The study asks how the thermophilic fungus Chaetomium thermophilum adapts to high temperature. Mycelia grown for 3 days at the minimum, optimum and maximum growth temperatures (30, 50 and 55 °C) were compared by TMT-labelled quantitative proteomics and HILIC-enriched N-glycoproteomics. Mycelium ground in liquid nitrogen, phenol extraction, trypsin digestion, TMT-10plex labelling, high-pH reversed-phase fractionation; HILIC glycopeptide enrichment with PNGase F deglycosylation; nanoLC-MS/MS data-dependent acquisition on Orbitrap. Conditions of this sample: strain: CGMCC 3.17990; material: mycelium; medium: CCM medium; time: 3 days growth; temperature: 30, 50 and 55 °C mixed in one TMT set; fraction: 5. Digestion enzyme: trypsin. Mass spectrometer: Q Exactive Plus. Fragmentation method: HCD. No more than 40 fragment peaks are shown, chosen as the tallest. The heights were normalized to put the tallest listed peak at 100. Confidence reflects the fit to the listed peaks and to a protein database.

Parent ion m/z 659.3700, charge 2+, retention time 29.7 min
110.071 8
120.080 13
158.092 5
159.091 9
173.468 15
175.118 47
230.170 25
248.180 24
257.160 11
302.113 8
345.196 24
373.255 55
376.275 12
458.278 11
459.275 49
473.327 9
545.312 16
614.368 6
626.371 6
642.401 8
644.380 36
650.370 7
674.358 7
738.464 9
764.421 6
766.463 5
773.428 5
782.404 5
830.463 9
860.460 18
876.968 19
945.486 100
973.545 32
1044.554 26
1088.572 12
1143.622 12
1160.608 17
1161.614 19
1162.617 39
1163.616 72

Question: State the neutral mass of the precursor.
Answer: By the relation M = (m/z − 1.00728) × 2, M is 1316.725 Da.

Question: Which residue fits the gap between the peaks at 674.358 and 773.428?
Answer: Observed 99.070, residue mass 99.068, matched to valine (V).

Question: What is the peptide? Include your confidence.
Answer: [TMT6plex]-DLSVWDVVR, probability 0.99

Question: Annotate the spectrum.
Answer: y1-NH3 = 158.092; immonium W = 159.091; y1 = 175.118; cleaved tag = 230.170; y2-NH3 = 257.160; internal WD = 302.113; b1 = 345.196; y3 = 373.255; b2 = 458.278; b3 = 545.312; b4-H2O = 626.371; b4 = 644.380; p-H2O++ = 650.370; y5 = 674.358; y6 = 773.428; b5 = 830.463; y7 = 860.460; b6 = 945.486; y8 = 973.545; b7 = 1044.554; b8 = 1143.622